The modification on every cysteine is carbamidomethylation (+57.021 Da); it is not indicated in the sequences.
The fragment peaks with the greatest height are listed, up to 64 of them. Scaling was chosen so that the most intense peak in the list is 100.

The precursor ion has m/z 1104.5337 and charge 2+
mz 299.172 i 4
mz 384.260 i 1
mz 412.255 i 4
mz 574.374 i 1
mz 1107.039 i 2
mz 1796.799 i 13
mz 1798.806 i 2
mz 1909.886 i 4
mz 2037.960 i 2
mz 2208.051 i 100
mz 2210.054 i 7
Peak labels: 574.37 y4 | 1796.80 y14 | 1909.89 y15 | 2037.96 y16 | 299.17 b3 | 412.26 b4 | 384.26 a4 | 2208.05 precursor
Peptide call: VAQIPFCGEIDCEDWIKK
Estimated probability: 0.60
Next best: another sequence or form, 0.40

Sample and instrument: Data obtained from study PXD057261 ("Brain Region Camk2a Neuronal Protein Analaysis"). Material from Mus musculus was analysed. Conditions of this sample: extract: BONCAT-labelled protein enrichment (DBCO beads). The digestion used trypsin. The mass spectrometer used for acquisition was timsTOF Pro.